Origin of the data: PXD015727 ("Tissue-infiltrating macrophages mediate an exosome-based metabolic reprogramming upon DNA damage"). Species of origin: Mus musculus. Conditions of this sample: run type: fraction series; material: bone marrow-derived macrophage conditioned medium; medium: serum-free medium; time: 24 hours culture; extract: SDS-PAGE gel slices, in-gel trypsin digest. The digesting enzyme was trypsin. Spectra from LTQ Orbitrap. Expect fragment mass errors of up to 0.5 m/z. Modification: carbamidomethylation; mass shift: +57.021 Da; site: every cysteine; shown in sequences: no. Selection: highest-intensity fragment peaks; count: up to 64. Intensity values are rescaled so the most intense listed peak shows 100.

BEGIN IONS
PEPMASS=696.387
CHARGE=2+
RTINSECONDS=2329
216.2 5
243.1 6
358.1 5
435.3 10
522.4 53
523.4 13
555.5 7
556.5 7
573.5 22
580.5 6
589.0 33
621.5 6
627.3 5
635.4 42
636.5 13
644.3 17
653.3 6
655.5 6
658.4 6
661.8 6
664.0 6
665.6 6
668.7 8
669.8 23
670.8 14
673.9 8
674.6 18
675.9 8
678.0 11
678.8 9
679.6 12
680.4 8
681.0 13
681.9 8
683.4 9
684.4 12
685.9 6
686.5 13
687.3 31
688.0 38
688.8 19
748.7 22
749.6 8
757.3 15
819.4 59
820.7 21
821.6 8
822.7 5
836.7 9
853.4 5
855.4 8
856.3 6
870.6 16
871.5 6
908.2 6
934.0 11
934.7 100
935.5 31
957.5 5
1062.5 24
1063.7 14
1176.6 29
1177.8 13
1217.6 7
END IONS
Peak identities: y(3) +FLR at 435.3; y(4) +S at 522.4; y(5) +I at 635.4; y(6) +L at 748.7; y(7) +A at 819.4; y(8) +D at 934.7; y(9) +K at 1062.5; y(10) +N at 1176.6; y(10)(2+) at 589.0; b(2) +SQ at 216.2; b(5) +NKD at 573.5; b(6) +A at 644.3; b(7) +L at 757.3; b(8) +I at 870.6; b(9) +S at 957.5; b(11) +FL at 1217.6; b(6)-NH3 at 627.3; b(8)-NH3 at 853.4; precursor-H2O(2+) at 687.3; y(4) isotope at 523.4; y(5) isotope at 636.5; y(6) isotope at 749.6; b(8) isotope at 871.5; y(8) isotope at 935.5; y(9) isotope at 1063.7; y(10) isotope at 1177.8
Top hit: SQNKDALISFLR
Match probability: 99%
Modifications: none | Chemical formula: C61H102N18O19 | Intensity explained: 61% | Precursor neutral mass: 1390.759 Da | Order not fixed by the main ion series: S1-Q2, F10-L11